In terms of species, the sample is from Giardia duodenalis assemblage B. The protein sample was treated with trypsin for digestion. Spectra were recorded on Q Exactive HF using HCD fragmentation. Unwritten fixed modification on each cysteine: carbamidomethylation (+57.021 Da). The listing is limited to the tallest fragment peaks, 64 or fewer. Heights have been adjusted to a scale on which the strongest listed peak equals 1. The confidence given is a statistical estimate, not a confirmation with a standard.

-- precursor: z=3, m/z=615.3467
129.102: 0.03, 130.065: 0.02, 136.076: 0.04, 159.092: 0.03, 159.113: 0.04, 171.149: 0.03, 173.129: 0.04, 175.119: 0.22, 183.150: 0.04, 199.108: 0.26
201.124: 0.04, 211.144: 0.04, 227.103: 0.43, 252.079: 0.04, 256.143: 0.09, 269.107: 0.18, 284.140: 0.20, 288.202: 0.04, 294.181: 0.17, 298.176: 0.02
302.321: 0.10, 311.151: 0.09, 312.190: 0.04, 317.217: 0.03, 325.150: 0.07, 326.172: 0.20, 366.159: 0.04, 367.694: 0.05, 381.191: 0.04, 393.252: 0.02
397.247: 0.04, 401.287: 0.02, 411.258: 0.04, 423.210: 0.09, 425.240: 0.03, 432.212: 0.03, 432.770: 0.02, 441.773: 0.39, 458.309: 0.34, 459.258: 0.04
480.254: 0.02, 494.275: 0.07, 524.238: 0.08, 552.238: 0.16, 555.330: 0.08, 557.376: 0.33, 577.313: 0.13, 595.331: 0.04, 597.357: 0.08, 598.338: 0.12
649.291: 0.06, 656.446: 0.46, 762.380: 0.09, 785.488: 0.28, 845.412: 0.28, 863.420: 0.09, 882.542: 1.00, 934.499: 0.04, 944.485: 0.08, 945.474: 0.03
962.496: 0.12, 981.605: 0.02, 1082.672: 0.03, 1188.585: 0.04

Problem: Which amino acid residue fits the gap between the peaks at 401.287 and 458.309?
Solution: gap=57.022; residue=glycine (G); residue mass=57.021

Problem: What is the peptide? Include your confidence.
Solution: MHPWPITVPEVVGIIR 99%

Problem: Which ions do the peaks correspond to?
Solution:
159.092  immonium W
173.129  int(TV-CO)
175.119  y1
183.150  int(PI-CO)
199.108  int(PE-CO)
201.124  int(TV)
211.144  int(PI)
227.103  int(PE)
256.143  int(PW-CO)
269.107  b2
284.140  int(PW)
288.202  y2
294.181  int(PIT-H2O)
298.176  int(TVP)
312.190  int(PIT)
325.150  b5^2
326.172  int(VPE)
366.159  b3
381.191  int(PWP)
393.252  y7^2
401.287  y3
411.258  int(PITV)
423.210  b7-H2O^2
425.240  int(VPEV)
432.212  b7^2
432.770  y8-H2O^2
441.773  y8^2
458.309  y4
494.275  int(PWPI)
552.238  b4
557.376  y5
649.291  b5
656.446  y6
762.380  b6
785.488  y7
845.412  b7-H2O
863.420  b7
882.542  y8
934.499  a8
944.485  b8-H2O
962.496  b8
981.605  y9
1188.585  b10

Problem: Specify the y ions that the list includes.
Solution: y1, y2, y3, y4, y5, y6, y7, y8 and y9.

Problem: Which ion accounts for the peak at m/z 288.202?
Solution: m/z: 288.202 | Ion: y2 | Description: the last 2 residues (IR), charge 1+